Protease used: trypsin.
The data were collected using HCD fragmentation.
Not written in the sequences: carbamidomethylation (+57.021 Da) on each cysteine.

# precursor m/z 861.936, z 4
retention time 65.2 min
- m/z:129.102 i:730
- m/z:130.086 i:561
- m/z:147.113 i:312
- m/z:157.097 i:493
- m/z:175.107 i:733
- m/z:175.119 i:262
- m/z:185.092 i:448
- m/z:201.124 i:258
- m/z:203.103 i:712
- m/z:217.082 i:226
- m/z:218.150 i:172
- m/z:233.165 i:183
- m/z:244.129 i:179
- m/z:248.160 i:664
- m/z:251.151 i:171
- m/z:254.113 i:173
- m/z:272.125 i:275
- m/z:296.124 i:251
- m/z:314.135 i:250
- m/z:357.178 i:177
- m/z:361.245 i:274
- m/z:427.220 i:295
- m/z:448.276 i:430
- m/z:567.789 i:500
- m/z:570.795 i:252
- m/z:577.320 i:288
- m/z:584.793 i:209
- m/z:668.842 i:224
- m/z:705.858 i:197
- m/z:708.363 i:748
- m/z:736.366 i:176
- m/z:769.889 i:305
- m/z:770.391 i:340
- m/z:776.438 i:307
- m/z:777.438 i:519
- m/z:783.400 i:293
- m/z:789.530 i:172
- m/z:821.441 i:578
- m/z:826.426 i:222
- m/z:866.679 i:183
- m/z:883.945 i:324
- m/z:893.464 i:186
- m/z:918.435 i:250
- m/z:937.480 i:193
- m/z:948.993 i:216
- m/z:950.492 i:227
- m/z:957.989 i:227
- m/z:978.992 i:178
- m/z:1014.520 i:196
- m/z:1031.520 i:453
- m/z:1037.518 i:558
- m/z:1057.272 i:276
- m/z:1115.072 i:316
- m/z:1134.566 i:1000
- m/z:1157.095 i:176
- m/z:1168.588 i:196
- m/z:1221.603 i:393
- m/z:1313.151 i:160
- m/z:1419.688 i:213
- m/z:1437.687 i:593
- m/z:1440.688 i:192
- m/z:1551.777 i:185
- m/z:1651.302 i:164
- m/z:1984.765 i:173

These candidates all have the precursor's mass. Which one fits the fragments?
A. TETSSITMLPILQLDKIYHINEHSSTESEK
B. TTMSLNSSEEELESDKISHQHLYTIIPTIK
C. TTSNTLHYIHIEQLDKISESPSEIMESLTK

C

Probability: 99%
Assigned peaks: 1134.566 -> y10 | 708.363 -> y6 | 175.107 -> a2 | 129.102 -> y1-H2O | 203.103 -> b2 | 248.160 -> y2 | 1437.687 -> y13 | 821.441 -> y7 | 130.086 -> y1-NH3 | 1037.518 -> y9 | 567.789 -> y10^2 | 1031.520 -> b9 | 185.092 -> b2-H2O | 448.276 -> y4 | 1221.603 -> y11 | 770.391 -> b13^2 M+1 | 883.945 -> b15^2 | 147.113 -> y1 | 769.889 -> b13^2 | 427.220 -> int(PSEI) | 577.320 -> y5 | 272.125 -> b3-H2O | 361.245 -> y3 | 201.124 -> int(IS) | 296.124 -> int(ESP-H2O) | 314.135 -> int(ESP) | 918.435 -> b8 | 950.492 -> y8 | 217.082 -> int(SE) | 826.426 -> b14^2 | 1419.688 -> y13-H2O | 584.793 -> b10^2 | 705.858 -> b12^2 | 1014.520 -> y26^3 | 1168.588 -> b10 | 244.129 -> int(DK) | 357.178 -> int(QLD) | 251.151 -> int(LH)